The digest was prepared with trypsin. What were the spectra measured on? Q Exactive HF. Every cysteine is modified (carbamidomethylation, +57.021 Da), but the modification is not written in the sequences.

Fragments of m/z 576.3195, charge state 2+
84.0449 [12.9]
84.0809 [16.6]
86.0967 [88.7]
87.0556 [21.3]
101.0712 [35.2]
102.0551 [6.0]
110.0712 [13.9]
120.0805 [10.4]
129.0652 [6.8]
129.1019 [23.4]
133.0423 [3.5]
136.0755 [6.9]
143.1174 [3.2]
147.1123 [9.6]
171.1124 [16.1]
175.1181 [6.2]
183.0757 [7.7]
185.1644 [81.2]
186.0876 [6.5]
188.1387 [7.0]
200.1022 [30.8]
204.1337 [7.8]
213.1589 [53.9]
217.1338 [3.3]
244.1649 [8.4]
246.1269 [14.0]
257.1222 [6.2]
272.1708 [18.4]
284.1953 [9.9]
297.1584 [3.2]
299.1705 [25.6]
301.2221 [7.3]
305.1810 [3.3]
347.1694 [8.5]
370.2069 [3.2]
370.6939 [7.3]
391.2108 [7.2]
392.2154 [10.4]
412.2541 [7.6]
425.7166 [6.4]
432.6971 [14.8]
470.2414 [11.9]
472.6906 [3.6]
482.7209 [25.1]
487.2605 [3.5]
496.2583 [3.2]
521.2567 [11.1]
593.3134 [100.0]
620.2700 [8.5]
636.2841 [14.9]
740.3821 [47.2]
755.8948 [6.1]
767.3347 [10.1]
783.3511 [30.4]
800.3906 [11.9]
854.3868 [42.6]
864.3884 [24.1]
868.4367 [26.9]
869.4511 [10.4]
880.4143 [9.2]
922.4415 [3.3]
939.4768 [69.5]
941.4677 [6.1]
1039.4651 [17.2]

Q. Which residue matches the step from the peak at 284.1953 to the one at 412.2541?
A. Taking the difference yields 128.0588, in agreement with glutamine (Q), residue mass 128.0586.

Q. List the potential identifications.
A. IVAQFPSHPR
Estimated confidence: 99%

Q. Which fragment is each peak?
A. immonium Q-NH3 = 84.0449 | immonium L/I = 86.0967 | immonium Q = 101.0712 | immonium H = 110.0712 | immonium F = 120.0805 | y1 = 175.1181 | a2 = 185.1644 | int(AQ) = 200.1022 | b2 = 213.1589 | y2 = 272.1708 | b3 = 284.1953 | y5++ = 297.1584 | int(AQF) = 347.1694 | y6++ = 370.6939 | b4 = 412.2541 | y7-H2O++ = 425.7166 | y8++ = 470.2414 | y4 = 496.2583 | y5 = 593.3134 | y6 = 740.3821 | y7 = 868.4367 | y8-NH3 = 922.4415 | y8 = 939.4768
Another precursor seems to contribute: LGQAFDESTGK (2+), giving y1 = 147.1123 | b2 = 171.1124 | y2 = 204.1337 | b3 = 299.1705 | y3 = 305.1810 | b4 = 370.2069 | y4 = 392.2154 | y5 = 521.2567 | y6 = 636.2841 | y7 = 783.3511 | y8 = 854.3868 | y10 = 1039.4651